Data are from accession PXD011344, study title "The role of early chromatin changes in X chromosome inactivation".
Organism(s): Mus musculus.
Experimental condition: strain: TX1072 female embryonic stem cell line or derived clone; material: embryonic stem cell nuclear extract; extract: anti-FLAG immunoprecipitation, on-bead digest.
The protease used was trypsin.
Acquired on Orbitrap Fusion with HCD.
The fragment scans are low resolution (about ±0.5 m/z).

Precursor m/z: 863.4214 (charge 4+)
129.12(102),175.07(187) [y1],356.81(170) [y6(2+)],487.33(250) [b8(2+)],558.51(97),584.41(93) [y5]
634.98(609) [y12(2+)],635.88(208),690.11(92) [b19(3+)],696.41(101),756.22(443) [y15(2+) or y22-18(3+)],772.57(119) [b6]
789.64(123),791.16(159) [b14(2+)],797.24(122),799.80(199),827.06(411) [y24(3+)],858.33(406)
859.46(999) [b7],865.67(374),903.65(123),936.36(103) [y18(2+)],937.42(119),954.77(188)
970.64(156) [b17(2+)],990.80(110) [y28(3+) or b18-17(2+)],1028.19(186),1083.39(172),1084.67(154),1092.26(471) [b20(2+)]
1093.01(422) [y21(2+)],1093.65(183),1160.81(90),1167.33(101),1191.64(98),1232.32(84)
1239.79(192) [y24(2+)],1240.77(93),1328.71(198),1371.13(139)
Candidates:
1. ARRPQYSNPPVQGEVMEGADNQGAGEQGRPVR (0.90)
Formula: C142H228N50O49S
Theoretical neutral mass: 3449.6607 Da
Matched intensity: 58%
Backbone bonds with an ion: 11 of 31
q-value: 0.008
Protein match: Y-box-binding protein 1 (Ybx1, P62960)
Protein positions: 201-232
Organism: Mus musculus
Specificity: one end was not made by the enzyme